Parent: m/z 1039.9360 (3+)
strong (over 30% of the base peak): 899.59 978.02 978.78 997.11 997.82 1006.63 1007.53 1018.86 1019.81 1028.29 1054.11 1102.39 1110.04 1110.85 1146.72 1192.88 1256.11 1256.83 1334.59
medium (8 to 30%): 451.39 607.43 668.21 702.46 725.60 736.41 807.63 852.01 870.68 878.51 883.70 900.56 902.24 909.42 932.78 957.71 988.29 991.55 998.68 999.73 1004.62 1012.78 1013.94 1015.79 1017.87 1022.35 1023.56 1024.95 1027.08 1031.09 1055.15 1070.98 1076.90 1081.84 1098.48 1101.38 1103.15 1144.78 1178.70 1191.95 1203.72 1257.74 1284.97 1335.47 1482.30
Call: [TMTpro]-GQVLPAHTLLN[Deamidated]TVDVELIYEGVK[TMTpro], 0.80
Observed mass: 3116.786 Da
Ions assigned: y_1 at 451.39, y_3 at 607.43, b_10++ at 668.21, b_4 at 702.46, b_11++ at 725.60, y_4 at 736.41, b_6 at 870.68, y_5 at 899.59, y_5 isotope at 900.56, b_15++ at 932.78, b_16-H2O++ at 988.29, b_16++ at 997.11, b_7 at 1007.53, y_6 at 1012.78, b_18-H2O++ at 1101.38, b_18++ at 1110.04, b_19++ at 1191.95, b_9-H2O at 1203.72, b_20++ at 1256.11, b_21++ at 1284.97, b_22++ or b_10 at 1334.59

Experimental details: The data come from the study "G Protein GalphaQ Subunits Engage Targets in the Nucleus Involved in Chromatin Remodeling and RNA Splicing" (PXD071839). Sample from Homo sapiens. Digestion was done with trypsin. For these measurements the instrument was Orbitrap Fusion and fragmentation was done by CID. MS2 resolution: low (0.5 m/z tolerance).